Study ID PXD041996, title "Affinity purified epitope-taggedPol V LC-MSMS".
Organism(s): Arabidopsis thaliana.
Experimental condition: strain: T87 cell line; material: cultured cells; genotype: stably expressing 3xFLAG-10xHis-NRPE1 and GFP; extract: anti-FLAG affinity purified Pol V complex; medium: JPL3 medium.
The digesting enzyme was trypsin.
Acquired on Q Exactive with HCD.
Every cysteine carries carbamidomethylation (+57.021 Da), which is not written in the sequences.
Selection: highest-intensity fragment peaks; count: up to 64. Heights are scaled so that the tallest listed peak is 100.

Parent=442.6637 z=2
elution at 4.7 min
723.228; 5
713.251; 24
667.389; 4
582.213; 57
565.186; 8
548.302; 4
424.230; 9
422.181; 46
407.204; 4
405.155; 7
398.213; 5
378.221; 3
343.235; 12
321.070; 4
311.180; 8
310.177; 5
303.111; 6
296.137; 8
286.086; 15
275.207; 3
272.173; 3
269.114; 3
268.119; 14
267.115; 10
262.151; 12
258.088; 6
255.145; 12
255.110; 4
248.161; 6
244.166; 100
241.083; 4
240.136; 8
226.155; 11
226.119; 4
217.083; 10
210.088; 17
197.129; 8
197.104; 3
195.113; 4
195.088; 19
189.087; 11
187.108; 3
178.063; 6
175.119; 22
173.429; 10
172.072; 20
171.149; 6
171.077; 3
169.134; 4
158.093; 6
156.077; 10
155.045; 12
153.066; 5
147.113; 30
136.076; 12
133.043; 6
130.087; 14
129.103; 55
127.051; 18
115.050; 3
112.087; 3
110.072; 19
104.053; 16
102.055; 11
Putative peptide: GNMCCSR
Estimated confidence: 0.99
Modified residues: only the fixed ones; Molecular formula: C30H53N13O12S3; Monoisotopic mass: 883.3099 Da; Share of listed intensity explained: 32%; Backbone bonds with an ion: 5 of 6; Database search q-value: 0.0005; Order not fixed by the main ion series: G1-N2
Identified fragments: 104.053 [imm M], 112.087 [imm R-NH3], 133.043 [imm C(cam)], 155.045 [b2-NH3], 158.093 [y1-NH3], 172.072 [b2], 175.119 [y1], 262.151 [y2], 286.086 [b3-NH3], 303.111 [b3], 405.155 [y3-NH3], 422.181 [y3], 565.186 [y4-NH3], 582.213 [y4], 713.251 [y5]